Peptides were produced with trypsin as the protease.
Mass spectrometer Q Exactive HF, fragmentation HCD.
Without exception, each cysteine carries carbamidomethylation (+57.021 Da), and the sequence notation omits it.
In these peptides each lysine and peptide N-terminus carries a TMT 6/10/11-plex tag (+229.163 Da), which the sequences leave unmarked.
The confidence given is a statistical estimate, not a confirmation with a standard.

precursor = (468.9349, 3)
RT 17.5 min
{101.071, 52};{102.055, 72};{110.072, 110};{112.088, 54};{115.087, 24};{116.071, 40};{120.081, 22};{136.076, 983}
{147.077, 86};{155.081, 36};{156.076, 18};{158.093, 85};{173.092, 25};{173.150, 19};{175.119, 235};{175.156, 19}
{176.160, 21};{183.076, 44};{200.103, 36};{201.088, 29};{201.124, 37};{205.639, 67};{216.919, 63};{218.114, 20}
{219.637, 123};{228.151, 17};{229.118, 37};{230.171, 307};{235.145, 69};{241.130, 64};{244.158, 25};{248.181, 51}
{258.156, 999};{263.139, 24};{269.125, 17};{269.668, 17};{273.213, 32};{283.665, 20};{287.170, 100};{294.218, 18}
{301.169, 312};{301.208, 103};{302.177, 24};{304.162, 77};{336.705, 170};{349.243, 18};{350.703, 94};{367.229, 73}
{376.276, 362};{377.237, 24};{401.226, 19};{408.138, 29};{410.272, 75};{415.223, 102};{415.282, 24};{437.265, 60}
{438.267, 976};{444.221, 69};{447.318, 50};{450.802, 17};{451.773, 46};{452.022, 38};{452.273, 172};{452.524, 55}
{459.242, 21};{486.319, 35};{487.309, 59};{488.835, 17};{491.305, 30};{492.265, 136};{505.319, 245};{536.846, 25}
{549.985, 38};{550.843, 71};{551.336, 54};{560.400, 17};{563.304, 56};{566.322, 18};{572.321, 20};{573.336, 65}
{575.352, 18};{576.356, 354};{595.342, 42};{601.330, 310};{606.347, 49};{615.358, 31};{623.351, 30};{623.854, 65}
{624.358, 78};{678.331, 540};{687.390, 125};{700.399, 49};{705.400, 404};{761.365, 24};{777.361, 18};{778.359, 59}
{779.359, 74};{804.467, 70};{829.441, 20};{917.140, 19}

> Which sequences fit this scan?
AHYVEAEK
Confidence: 0.99

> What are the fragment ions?
102.055 is imm. E | 110.072 is imm. H | 136.076 is imm. Y | 173.092 is int(EA-28) | 183.076 is int(EA-18) | 201.088 is int(EA) | 201.124 is int(VE-28) | 219.637 is b2^2+ | 229.118 is int(VE) | 230.171 is whole tag | 235.145 is int(YV-28) | 244.158 is y2-18^2+ | 263.139 is int(YV) | 273.213 is a1 | 301.169 is b3^2+ | 301.208 is b1 | 350.703 is b4^2+ | 376.276 is y1 | 410.272 is a2 | 415.223 is b5^2+ | 438.267 is b2 | 487.309 is y2-18 | 505.319 is y2 | 573.336 is a3 | 576.356 is y3 | 601.330 is b3 | 687.390 is y4-18 | 700.399 is b4 | 705.400 is y4 | 804.467 is y5 | 829.441 is b5

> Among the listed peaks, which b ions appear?
b1, b2, b3, b4 and b5.

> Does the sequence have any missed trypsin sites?
There are none.